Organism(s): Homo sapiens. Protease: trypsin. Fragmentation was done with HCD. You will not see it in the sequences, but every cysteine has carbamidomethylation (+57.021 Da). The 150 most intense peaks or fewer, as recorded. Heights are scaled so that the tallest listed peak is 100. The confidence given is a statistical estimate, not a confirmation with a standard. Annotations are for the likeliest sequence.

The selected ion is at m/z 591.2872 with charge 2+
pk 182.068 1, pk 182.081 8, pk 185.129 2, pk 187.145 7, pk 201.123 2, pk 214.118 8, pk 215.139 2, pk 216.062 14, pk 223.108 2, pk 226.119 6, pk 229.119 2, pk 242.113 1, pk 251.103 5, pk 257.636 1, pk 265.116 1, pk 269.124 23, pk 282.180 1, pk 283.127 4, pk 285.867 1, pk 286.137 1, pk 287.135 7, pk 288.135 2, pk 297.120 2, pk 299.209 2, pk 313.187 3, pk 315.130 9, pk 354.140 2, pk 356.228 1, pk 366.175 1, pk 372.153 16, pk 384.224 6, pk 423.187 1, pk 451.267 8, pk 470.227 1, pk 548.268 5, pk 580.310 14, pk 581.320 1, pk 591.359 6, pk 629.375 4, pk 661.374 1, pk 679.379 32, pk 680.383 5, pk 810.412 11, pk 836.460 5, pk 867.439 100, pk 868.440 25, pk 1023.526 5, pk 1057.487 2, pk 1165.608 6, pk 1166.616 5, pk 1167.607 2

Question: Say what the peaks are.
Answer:
| m/z | ion |
|---|---|
| 451.267 | y_3 +YLR |
| 580.310 | y_4 +E |
| 679.379 | y_5 +V |
| 810.412 | y_6 +M |
| 867.439 | y_7 +G |
| 1023.526 | y_9 +GV |
| 216.062 | b_2 +[+43.0058]-DG |
| 315.130 | b_3 +V |
| 372.153 | b_4 +G |
| 661.374 | y_5-18 |
| 297.120 | b_3-18 |
| 354.140 | b_4-18 |
| 287.135 | a_3 |
| 201.123 | VE-28 internal |
| 214.118 | GVG internal |
| 229.119 | VE internal |
| 680.383 | y_5 13C |
| 868.440 | y_7 13C |

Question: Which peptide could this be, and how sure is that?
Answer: [+43.0058]-DGVGMVEYLR
P(correct): 99%

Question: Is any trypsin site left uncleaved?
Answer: No, none.

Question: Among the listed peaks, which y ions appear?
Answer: y3, y4, y5, y6, y7 and y9.

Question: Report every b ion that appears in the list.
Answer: b2, b3 and b4.

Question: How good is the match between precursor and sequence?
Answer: The m/z calculates to 591.2846, so the error is +4.4 ppm.